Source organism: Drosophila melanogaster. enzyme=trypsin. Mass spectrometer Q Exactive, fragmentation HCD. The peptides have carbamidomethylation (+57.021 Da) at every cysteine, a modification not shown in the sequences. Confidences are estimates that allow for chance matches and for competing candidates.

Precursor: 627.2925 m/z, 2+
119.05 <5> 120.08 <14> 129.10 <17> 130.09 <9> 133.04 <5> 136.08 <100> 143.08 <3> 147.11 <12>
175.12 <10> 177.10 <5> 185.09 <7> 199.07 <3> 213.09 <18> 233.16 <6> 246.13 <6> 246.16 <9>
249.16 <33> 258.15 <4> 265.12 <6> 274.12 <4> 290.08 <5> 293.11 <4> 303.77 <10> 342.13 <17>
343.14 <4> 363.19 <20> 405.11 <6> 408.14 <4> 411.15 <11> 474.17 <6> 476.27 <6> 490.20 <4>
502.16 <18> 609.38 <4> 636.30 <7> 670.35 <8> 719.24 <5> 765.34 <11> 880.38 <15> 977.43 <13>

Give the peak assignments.
| m/z | ion |
|---|---|
| 147.11 | y1 |
| 363.19 | y3 |
| 476.27 | y4 |
| 636.30 | y5 |
| 765.34 | y6 |
| 880.38 | y7 |
| 977.43 | y8 |
| 129.10 | y1-H2O |
| 130.09 | y1-NH3 |
| 249.16 | a2 |
| 185.09 | int(PD-CO) |
| 213.09 | int(PD) |
| 246.13 | int(CI-CO) |
| 274.12 | int(CI) |
| 290.08 | int(EC) |
| 342.13 | int(PDE) |
| 405.11 | int(DEC) |
| 502.16 | int(PDEC) |
| 133.04 | C(cam) immonium |
| 136.08 | Y immonium |

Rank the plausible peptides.
LYPDECISEK 0.99

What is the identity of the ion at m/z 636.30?
The ion y5 gives the peak at m/z 636.30; it corresponds to the last 5 residues (CISEK), charge 1+.

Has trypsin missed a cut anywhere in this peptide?
Zero.

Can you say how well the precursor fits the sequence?
+4.7 ppm, based on a calculated m/z of 627.2896.